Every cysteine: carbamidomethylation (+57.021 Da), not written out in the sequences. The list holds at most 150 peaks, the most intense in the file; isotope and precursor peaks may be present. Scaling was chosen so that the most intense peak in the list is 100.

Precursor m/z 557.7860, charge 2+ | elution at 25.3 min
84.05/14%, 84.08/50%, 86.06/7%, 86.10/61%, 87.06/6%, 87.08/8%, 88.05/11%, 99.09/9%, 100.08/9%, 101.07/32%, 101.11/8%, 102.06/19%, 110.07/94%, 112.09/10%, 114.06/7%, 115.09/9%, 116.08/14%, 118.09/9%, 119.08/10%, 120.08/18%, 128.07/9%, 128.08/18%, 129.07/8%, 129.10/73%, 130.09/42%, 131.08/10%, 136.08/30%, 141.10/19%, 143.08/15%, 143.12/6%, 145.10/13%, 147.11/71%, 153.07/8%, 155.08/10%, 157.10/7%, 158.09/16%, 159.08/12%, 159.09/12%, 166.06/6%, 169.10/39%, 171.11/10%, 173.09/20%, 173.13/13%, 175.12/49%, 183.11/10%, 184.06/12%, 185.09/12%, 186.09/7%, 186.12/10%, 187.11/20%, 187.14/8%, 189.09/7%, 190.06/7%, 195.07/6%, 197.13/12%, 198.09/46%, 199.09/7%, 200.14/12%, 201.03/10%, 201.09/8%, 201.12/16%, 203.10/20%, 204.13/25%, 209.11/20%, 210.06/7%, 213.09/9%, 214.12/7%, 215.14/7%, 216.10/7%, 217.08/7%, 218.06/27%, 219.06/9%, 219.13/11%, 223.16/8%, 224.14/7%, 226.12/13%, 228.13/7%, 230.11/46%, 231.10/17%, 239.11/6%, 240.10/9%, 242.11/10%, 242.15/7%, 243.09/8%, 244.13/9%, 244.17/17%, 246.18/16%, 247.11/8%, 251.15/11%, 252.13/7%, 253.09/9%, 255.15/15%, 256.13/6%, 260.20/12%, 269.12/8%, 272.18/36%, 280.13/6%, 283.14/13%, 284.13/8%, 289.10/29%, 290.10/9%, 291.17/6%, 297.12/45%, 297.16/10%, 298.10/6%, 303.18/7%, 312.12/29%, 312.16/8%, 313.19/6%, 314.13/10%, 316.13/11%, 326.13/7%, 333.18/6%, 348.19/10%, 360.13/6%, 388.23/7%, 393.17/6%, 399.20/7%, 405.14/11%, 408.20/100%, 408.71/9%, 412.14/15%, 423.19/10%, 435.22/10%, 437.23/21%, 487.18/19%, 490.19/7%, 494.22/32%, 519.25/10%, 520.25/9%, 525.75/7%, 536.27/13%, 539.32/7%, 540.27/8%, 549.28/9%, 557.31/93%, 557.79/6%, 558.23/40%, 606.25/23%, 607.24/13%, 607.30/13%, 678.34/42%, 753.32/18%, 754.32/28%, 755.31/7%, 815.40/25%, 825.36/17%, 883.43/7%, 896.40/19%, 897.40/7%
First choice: WLHAATSGSGK, near certain, 99%
Mods: none | Elemental formula: C49H75N15O15 | Theoretical neutral mass: 1113.5567 Da | Mass error: +0.7 ppm | Bond coverage: 9 of 10 | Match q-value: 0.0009 | Residues the ladder does not order: W1-L2
Marked peaks:
147.11 → y1
204.13 → y2
291.17 → y3
348.19 → y4
435.22 → y5
536.27 → y6
607.30 → y7
678.34 → y8
815.40 → y9
408.20 → y9^2
437.23 → b3
129.10 → y1-H2O
130.09 → y1-NH3
186.12 → y2-H2O
187.11 → y2-NH3
209.11 → y5-H2O^2
399.20 → y9-H2O^2
272.18 → a2
549.28 → parent-NH3^2
226.12 → int(AAT-H2O)
244.13 → int(AAT)
84.08 → immonium K-NH3
86.10 → immonium L/I
101.11 → immonium K
110.07 → immonium H
159.09 → immonium W
408.71 → y9^2 M+1

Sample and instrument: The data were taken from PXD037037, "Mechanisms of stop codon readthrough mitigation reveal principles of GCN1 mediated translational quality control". Species listed for the study: Caenorhabditis elegans and Homo sapiens. Peptides were generated by digestion with trypsin. Instrument and fragmentation method: Q Exactive HF, HCD.